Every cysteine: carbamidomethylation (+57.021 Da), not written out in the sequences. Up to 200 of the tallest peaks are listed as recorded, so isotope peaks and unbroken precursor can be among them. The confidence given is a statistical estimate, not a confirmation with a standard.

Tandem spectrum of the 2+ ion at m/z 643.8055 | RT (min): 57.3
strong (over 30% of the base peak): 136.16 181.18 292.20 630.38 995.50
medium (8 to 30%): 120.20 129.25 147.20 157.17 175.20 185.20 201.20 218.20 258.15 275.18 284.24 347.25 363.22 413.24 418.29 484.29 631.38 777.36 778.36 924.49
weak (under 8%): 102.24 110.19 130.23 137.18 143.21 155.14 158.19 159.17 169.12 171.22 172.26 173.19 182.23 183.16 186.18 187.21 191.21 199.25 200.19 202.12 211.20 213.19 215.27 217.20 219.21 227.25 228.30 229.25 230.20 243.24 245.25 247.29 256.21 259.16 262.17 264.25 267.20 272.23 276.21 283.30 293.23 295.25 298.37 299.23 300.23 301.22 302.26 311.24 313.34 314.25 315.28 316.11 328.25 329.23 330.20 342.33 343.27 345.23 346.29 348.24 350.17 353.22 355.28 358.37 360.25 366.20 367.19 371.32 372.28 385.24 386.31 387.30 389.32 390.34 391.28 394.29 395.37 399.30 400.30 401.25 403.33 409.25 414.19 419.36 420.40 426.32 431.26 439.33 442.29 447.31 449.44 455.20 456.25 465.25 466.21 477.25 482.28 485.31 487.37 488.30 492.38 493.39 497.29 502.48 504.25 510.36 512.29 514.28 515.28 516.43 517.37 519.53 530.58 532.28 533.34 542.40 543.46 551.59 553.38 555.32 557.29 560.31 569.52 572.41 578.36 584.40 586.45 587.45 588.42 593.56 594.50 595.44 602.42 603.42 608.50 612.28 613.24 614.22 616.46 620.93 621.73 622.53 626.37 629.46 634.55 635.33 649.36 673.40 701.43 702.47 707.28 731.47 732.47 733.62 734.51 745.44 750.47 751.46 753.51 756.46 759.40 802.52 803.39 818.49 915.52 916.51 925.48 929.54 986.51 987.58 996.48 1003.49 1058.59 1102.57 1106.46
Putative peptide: YQAFFPDAEAK
Posterior probability: 99%
Modifications: none
Chemical formula: C61H83N13O18
Calculated monoisotopic mass: 1285.5979 Da
Intensity explained: 37%
Order taken from the database: Y1-Q2
Identified fragments: 147.20: y1 | 218.20: y2 | 347.25: y3 | 418.29: y4 | 533.34: y5 | 630.38: y6 | 777.36: y7 | 924.49: y8 | 995.50: y9 | 292.20: b2 | 363.22: b3 | 510.36: b4 | 129.25: y1-H2O | 200.19: y2-H2O | 201.20: y2-NH3 | 400.30: y4-H2O | 258.15: y5-H2O(2+) | 759.40: y7-H2O | 275.18: b2-NH3 | 345.23: b3-H2O | 346.29: b3-NH3 | 482.28: a4 | 120.20: F immonium | 419.36: y4+i | 631.38: y6+i | 778.36: y7+i | 925.48: y8+i | 996.48: y9+i

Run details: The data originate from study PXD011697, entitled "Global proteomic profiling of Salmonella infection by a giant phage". The study asks whether mass spectrometry can characterise the proteome of the giant Salmonella phage SPN3US during liquid infection of Salmonella Typhimurium. Cultures were infected with phage or mock-infected with buffer and sampled at several time points after infection. Whole-cell proteins were separated by SDS-PAGE and each lane was cut into slices for LC-MS/MS. Recorded for this sample: organism: Salmonella enterica serovar Typhimurium; material: cells; medium: M9CA medium with glucose. The protease here was trypsin. The data come from Orbitrap Fusion Lumos. Fragments were measured at unit resolution, so match them within 0.5 m/z.